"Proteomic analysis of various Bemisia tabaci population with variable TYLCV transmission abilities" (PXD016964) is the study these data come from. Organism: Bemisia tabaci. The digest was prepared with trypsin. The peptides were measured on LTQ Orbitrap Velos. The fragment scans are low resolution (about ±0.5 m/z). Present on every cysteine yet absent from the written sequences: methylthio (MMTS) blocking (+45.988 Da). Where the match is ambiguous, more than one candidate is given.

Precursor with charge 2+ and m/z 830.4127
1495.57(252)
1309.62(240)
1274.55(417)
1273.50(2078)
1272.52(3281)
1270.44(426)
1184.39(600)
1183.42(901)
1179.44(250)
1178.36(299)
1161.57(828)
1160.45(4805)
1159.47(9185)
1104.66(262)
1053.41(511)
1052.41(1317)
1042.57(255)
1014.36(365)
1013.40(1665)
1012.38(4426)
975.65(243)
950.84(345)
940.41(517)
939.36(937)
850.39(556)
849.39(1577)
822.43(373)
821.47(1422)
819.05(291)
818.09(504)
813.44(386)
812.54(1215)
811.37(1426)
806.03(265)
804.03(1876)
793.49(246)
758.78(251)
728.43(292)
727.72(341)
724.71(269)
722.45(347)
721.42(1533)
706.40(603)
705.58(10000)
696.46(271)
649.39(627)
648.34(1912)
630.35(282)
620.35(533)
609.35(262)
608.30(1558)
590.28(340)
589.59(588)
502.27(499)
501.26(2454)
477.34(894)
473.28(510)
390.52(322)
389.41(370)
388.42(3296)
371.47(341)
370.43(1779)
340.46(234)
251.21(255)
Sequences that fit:
- SYHIFYQIMSGSVK	very high
Modifications: none; Molecular formula: C77H114N18O21S; Precursor mass error: -1.1 ppm; Organism: Bemisia tabaci; Residues the ladder does not order: S1-Y2, G11-K14
What each peak is: 705.58 [y12++], 1159.47 [y10], 1160.45 [y10 M+1], 1012.38 [y9], 388.42 [b3], 1272.52 [y11], 501.26 [b4], 1273.50 [y11 M+1], 648.34 [b5], 1013.40 [y9 M+1], 849.39 [y8], 608.30 [y6], 721.42 [y7], 811.37 [b6], 821.47 [precursor-H2O++], 1052.41 [b8], 939.36 [b7], 1183.42 [b9], 477.34 [y5], 649.39 [b5 M+1], 1184.39 [b9 M+1], 850.39 [y8 M+1], 620.35 [a5], 940.41 [b7 M+1], 1053.41 [b8 M+1], 473.28 [a4], 502.27 [b4 M+1], 1270.44 [b10], 389.41 [b3 M+1], 722.45 [y7 M+1], 590.28 [y6-H2O], 630.35 [b5-H2O], 609.35 [y6 M+1], 251.21 [b2], 1495.57 [b13-H2O], 793.49 [b6-H2O], 1309.62 [b11-H2O]